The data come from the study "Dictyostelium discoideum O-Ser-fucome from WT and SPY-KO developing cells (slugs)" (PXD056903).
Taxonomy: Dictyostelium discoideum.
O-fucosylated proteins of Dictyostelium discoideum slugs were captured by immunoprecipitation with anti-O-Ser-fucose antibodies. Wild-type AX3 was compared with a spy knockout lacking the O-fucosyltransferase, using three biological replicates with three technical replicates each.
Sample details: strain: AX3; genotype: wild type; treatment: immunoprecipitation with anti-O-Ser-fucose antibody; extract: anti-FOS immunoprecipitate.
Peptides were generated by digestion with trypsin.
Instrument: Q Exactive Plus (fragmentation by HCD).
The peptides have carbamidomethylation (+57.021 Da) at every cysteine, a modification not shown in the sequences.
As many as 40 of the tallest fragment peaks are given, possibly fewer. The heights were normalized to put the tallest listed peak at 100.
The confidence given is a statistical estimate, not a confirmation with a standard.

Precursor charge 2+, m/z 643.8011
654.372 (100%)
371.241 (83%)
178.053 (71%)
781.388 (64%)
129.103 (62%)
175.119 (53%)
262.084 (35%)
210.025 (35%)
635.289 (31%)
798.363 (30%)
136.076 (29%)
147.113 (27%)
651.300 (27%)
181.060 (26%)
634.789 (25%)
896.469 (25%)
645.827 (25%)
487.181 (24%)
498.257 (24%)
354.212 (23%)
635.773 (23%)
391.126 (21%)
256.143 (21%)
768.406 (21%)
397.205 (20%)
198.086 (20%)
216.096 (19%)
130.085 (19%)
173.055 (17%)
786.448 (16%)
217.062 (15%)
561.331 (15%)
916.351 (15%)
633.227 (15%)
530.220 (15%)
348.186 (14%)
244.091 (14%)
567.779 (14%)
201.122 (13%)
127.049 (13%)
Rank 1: M[+15.9949]NEQNPWPVR (99%)
Modifications: oxidation on M1 | Formula: C55H83N17O17S | Error: +0.2 ppm | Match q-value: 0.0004 | Source protein: Transportin (tnpo, Q55CQ7) | Residues: 439-448 | Neutral mass: 1285.588 Da | Residues the ladder does not order: M1-N2, P6-W7, P8-V9
Peaks accounted for: y5+ at 654.372, y3+ at 371.241, y1+ at 175.119, b2+ at 262.084, precursor-NH3++ at 635.289, precursor-H2O++ at 634.789, y7+ at 896.469, y3-NH3+ at 354.212, b3+ at 391.126, y6+ at 768.406, b2-CH4SO+ at 198.086, b7+ at 916.351, b5+ at 633.227